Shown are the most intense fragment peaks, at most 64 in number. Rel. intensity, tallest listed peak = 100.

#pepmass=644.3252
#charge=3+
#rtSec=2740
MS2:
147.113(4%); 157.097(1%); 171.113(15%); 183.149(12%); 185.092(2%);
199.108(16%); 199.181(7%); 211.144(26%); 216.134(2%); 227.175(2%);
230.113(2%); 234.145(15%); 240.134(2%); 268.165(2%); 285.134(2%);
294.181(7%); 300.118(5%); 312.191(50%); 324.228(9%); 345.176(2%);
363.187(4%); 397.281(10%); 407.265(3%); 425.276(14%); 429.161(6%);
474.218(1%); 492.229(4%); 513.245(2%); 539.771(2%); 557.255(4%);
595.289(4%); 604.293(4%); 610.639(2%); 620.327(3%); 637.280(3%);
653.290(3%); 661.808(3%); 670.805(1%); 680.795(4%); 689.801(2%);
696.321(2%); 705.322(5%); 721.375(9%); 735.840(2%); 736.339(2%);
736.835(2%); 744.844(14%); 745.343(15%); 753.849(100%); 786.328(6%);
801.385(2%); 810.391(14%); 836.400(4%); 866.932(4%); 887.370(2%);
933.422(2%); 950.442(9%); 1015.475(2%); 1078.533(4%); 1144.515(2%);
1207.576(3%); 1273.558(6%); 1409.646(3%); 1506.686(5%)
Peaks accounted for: y(1) (147.113); y(2) (234.145); y(3) (363.187); y(4) (492.229); y(5) (620.327); y(6) (721.375); y(7) (836.400); y(8) (950.442); y(9) (1078.533); y(9) 2+ (539.771); y(10) (1207.576); y(10) 2+ (604.293); y(11) 2+ (661.808); y(12) (1409.646); y(12) 2+ (705.322); y(13) (1506.686); y(13) 2+ (753.849); y(14) 2+ (810.391); y(15) 2+ (866.932); y(16) 3+ (610.639); b(2) (199.108); b(3) (312.191); b(4) (425.276); y(2)-H2O (216.134); y(3)-H2O (345.176); y(4)-H2O (474.218); y(8)-NH3 (933.422); y(10)-H2O 2+ (595.289); y(11)-NH3 2+ (653.290); y(12)-H2O 2+ (696.321); y(13)-H2O 2+ (744.844); y(13)-NH3 2+ (745.343); y(14)-H2O 2+ (801.385); b(3)-H2O (294.181); b(4)-H2O (407.265); a(2) (171.113); a(4) (397.281); int. PS-CO (157.097); int. PL-CO (183.149); int. PS (185.092); int. LI-CO (199.181); int. PL (211.144); int. LI (227.175); int. PSD (300.118); int. PLI (324.228); int. PSDE (429.161); int. PSDEK (557.255)
Assignment: TPLIPSDEKNDTKEESK - 0.99
Mods: none; Elemental formula: C81H135N21O33; Bond coverage: 16 of 16; Observed mass: 1929.954 Da; Order taken from the database: none

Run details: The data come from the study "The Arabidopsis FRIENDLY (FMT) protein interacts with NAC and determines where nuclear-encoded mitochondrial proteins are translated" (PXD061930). This one is from Arabidopsis thaliana. The study asks which proteins are near the Arabidopsis FRIENDLY (FMT) protein during translation, using TurboID proximity labelling. Seedlings expressing Turbo-FMT or the Turbo-YFP control were labelled with biotin, with or without prior cycloheximide to block translation. Biotinylated proteins were purified and identified by LC-MS/MS. Recorded for this sample: material: seedlings; time: 8 days growth, 6 h biotin labelling; medium: liquid medium; extract: streptavidin-purified biotinylated proteins, on-bead trypsin digest. For digestion, trypsin was used. These spectra were measured on Q Exactive Plus.